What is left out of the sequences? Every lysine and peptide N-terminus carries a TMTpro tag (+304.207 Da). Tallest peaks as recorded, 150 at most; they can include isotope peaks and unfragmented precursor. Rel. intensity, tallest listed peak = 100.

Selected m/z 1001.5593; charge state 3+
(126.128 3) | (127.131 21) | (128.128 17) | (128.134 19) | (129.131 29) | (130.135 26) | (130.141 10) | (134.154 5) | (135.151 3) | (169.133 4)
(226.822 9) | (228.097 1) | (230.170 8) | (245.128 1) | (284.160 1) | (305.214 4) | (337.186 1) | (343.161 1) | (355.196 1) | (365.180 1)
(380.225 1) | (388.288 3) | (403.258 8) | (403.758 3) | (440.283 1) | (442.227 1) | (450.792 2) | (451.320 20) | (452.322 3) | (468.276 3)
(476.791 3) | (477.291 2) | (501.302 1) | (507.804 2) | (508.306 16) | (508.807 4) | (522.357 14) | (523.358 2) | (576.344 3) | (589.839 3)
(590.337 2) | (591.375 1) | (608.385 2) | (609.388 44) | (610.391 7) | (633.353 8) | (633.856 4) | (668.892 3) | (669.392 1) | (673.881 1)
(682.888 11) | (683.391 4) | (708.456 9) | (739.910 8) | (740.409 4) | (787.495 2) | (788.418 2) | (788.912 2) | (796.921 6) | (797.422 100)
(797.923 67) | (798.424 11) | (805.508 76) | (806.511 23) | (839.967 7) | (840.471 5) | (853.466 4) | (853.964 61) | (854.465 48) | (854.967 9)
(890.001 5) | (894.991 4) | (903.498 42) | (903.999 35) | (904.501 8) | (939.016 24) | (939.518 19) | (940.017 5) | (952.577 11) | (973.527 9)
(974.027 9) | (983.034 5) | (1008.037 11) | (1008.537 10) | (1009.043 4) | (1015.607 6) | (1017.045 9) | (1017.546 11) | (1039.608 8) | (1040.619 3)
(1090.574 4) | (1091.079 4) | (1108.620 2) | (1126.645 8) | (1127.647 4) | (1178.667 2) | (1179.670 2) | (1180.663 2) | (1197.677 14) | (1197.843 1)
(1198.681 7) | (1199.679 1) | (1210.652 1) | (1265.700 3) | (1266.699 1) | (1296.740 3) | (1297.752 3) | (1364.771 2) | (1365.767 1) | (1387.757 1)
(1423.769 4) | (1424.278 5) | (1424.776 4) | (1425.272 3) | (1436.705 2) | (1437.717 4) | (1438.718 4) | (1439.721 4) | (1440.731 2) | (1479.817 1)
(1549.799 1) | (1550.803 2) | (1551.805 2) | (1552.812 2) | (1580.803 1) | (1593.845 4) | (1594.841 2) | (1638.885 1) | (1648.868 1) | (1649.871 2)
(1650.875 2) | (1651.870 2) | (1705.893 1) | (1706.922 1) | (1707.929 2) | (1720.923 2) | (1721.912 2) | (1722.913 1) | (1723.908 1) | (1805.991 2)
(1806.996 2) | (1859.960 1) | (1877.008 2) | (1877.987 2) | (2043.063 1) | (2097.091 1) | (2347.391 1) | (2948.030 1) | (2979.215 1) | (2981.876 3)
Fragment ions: 126.128 tag reporter, 127.131 tag reporter, 128.128 tag reporter, 128.134 tag reporter, 129.131 tag reporter, 130.135 tag reporter, 130.141 tag reporter, 134.154 tag reporter, 135.151 tag reporter, 245.128 int FP, 284.160 int PVS, 305.214 whole tag, 343.161 int NDL, 355.196 int PVSA, 403.258 y5 2+, 403.758 y5 2+ iso1, 440.283 a1, 442.227 int VNDL, 450.792 b2 2+, 451.320 y1, 452.322 y1 iso1, 468.276 b1, 476.791 y6 2+, 477.291 y6 2+ iso1, 508.306 b3 2+, 508.807 b3 2+ iso1, 522.357 y2, 523.358 y2 iso1, 589.839 b4 2+, 590.337 b4 2+ iso1, 591.375 y3-H2O, 609.388 y3, 610.391 y3 iso1, 633.353 b5 2+, 633.856 b5 2+ iso1, 673.881 b6-H2O 2+, 682.888 b6 2+, 683.391 b6 2+ iso1, 708.456 y4, 739.910 b7 2+, 740.409 b7 2+ iso1, 787.495 y5-H2O, 788.418 b8-H2O 2+, 797.422 b8 2+, 797.923 b8 2+ iso1, 798.424 b8 2+ iso2, 805.508 y5, 806.511 y5 iso1, 853.964 b9 2+, 854.465 b9 2+ iso1, 854.967 b9 2+ iso2, 894.991 b10-NH3 2+, 903.498 b10 2+, 903.999 b10 2+ iso1, 904.501 b10 2+ iso2, 939.016 b11 2+, 939.518 b11 2+ iso1, 940.017 b11 2+ iso2, 952.577 y6, 973.527 b12-H2O 2+, 974.027 b12-H2O 2+ iso1, 1015.607 b3, 1017.045 b13-H2O 2+, 1017.546 b13-H2O 2+ iso1, 1039.608 y7, 1040.619 y7 iso1, 1090.574 b14-H2O 2+, 1091.079 b14-H2O 2+ iso1, 1126.645 y8, 1127.647 y8 iso1, 1178.667 b4, 1179.670 y9-H2O, 1180.663 y9-H2O iso1, 1197.677 y9, 1198.681 y9 iso1, 1199.679 y9 iso2, 1265.700 b5, 1266.699 b5 iso1, 1296.740 y10, 1297.752 y10 iso1, 1364.771 b6, 1365.767 b6 iso1, 1593.845 b8, 1594.841 b8 iso1, 1638.885 y13, 1706.922 b9, 1707.929 b9 iso1, 1805.991 b10, 1806.996 b10 iso1
Sequence: YKDYSVNDLVASSFPVSAK
Certainty: 99%
Modified residues: only the fixed ones; Mass error: -0.7 ppm; Intensity explained: 86%; Bond coverage: 18 of 18; Precursor neutral mass: 3001.656 Da

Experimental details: Protease used: trypsin. The data come from Orbitrap Fusion Lumos.